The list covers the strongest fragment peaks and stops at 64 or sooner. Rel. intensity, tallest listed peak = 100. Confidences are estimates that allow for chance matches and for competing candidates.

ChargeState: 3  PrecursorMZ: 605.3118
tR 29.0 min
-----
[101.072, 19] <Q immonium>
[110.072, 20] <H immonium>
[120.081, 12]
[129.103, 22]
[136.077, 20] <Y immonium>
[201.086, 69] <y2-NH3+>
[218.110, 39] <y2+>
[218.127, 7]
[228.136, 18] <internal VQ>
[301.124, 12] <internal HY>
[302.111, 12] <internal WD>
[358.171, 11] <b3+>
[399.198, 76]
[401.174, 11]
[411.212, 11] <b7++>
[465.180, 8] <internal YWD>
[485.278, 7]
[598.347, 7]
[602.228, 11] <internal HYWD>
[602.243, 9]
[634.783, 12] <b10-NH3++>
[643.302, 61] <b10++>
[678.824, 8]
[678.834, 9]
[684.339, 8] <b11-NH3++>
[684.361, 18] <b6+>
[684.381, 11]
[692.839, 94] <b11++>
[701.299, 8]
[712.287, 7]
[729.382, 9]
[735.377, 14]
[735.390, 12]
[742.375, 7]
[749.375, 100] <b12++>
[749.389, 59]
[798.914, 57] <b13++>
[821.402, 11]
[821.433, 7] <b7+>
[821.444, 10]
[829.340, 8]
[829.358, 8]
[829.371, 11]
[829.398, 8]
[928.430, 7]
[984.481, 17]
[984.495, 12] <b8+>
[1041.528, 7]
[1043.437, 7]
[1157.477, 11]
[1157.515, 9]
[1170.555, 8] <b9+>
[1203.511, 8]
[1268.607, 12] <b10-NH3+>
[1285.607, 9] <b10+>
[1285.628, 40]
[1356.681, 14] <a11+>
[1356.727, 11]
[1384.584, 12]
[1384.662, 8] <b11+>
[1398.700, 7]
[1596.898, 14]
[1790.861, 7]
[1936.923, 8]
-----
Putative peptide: KNDVVQHYWDVLVQA (99%)
Modified residues: none; Elemental formula: C83H124N22O24; Precursor mass error: -1.3 ppm; Cleavages seen: 9 of 14; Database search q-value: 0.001; Protein: Lysosome-associated membrane glycoprotein 2 (LAMP2, P13473); Protein positions: 161-175; Species: Homo sapiens; Measured neutral mass: 1812.914 Da; Stretches of unproven order: K1-D3, V4-Q6, Q14-A15

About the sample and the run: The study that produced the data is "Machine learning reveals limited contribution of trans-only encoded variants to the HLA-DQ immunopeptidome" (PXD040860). The specimen is from Homo sapiens. The samples were not digested with a protease. Which instrument? TripleTOF 5600.